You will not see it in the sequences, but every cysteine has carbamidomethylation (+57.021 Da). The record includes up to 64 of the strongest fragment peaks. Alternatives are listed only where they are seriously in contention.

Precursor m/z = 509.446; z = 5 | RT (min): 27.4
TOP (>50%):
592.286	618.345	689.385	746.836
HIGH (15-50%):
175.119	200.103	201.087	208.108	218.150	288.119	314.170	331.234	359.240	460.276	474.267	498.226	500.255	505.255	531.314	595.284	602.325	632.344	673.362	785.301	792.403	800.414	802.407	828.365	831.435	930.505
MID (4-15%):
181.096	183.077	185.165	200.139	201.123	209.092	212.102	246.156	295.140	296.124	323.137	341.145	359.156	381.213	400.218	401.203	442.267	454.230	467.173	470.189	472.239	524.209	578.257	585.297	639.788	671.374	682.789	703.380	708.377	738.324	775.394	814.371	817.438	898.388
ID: KAEEHISSSHGDVDYAQASAELAK 99%
Modifications: none
Chemical formula: C107H167N31O41
Protein match: ATP synthase epsilon chain (atpC, P58646)
Location: 101-124
Organism: Escherichia coli
Order not shown by the fragments: K1-A2, E3-H5, I6-D12, V13-D14, A23-K24
Peak identities:
- y6, 618.345
- y7, 689.385
- b14(2+), 746.836
- y2, 218.150
- y5, 531.314
- y8-NH3, 800.414
- y3, 331.234
- b5, 595.284
- y4, 460.276
- b14(3+), 498.226
- internal SAE, 288.119
- b15(2+), 828.365
- internal AQ, 200.103
- internal AE, 201.087
- internal AEL, 314.170
- b12(2+), 639.788
- internal ASAE, 359.156
- internal SAEL, 401.203
- internal AE-H2O, 183.077
- b2, 200.139
- y8, 817.438
- y2-NH3, 201.123
- y4-H2O, 442.267
- b21(3+), 738.324
- b5-NH3, 578.257
- y8-H2O(2+), 400.218
- y7-H2O, 671.374

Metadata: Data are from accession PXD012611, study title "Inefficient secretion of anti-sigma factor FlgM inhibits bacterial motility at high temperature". Derived from Escherichia coli. Experimental condition: run type: fraction series; material: cells; pool: peptides of all growth temperatures (37°C and 42°C); extract: high pH reversed-phase peptide fraction. Proteolysis was carried out with trypsin. Recorded on Q Exactive.